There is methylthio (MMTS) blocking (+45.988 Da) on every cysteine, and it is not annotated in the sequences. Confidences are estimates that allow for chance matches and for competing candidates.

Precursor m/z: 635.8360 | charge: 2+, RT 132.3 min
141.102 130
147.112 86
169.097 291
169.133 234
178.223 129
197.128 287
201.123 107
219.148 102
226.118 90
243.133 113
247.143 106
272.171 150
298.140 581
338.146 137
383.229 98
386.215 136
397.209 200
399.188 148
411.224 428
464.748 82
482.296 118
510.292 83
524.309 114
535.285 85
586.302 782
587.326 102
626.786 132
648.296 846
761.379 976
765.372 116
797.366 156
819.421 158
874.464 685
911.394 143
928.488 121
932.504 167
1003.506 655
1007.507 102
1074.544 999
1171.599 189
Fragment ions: 272.171 [y2 +PR], 386.215 [y3 +N], 648.296 [y5 +CL], 761.379 [y6 +I], 874.464 [y7 +L], 1003.506 [y8 +E], 1074.544 [y9 +A], 1171.599 [y10 +P], 586.302 [y10²⁺], 197.128 [b2 +VP], 397.209 [b4 +AE], 510.292 [b5 +L], 169.133 [a2], 482.296 [a5], 141.102 [internal PA-CO], 169.097 [internal PA], 243.133 [internal EL], 298.140 [internal PAE], 411.224 [internal PAEL], 524.309 [internal PAELI]
Best match: VPAELICLNPR (99%)
Mods: only the fixed ones | Theoretical neutral mass: 1269.6573 Da | Mass error: +0.1 ppm | Matched intensity: 77% | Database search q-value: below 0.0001 | Protein match: WD repeat-containing protein 46 (Wdr46, Q9Z0H1) | Location: 508-518 | Protein's organism: Mus musculus | Order taken from the database: C7-L8, P10-R11

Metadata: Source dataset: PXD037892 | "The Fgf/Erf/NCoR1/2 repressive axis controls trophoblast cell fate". Organism(s): Mus musculus. The study asks how Fgf/Erk signalling inhibition in mouse trophoblast stem cells turns the repressor Erf into a partner of the NCoR1/2 co-repressor complex to drive differentiation. Flag-tagged Erf or Tbl1x was pulled down from nuclear extracts of PD0325901-treated cells and interactors were identified by mass spectrometry. These two runs are Tbl1x-3xFlag pull-downs after PD treatment. Sample details: strain: TSGFP trophoblast stem cell line; material: trophoblast stem cells; genotype: Tbl1x-3xFlag overexpression; treatment: PD0325901; dose: 3 µM; extract: anti-FLAG co-immunoprecipitation of nuclear extract, on-bead digest; method: Orbitrap Fusion Lumos. The proteins underwent trypsin digestion. Dissociation method: HCD.